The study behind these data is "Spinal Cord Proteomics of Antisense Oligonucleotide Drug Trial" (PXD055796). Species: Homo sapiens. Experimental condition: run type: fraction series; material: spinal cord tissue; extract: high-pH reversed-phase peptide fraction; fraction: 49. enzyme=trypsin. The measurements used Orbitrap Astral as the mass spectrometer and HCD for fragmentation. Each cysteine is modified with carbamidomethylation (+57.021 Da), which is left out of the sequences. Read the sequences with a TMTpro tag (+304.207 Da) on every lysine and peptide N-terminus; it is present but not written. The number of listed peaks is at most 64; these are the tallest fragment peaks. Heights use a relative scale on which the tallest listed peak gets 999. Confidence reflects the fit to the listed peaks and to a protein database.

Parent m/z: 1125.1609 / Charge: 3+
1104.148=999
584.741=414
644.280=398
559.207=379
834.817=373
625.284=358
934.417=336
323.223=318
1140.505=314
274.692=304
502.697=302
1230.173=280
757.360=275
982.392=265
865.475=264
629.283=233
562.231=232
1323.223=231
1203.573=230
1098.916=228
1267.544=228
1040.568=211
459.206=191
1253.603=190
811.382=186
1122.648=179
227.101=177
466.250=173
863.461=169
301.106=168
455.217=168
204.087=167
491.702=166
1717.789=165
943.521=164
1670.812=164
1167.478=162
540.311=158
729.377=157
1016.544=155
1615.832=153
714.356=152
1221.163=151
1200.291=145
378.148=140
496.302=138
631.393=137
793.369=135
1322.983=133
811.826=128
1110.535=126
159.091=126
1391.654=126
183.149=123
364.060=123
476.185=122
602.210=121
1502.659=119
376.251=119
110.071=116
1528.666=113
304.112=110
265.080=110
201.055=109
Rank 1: ENCCNWVSSSEPLDTSVESMLPDCPR - 90%
Mods: only the fixed ones | Molecular formula: C132[13C]7H218N36[15N]2O51S4 | Monoisotopic mass: 3372.4692 Da | Explained intensity: 13% | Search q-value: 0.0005 | Protein's organism: Homo sapiens | Order taken from the database: E1-N5, W6-V7, E11-D14, T15-S16, V17-M20, P22-R26
Fragment annotation:
159.091  immonium W
644.280  y5
757.360  y6
982.392  b5
1203.573  y10
1267.544  b7
1391.654  y12
1528.666  b10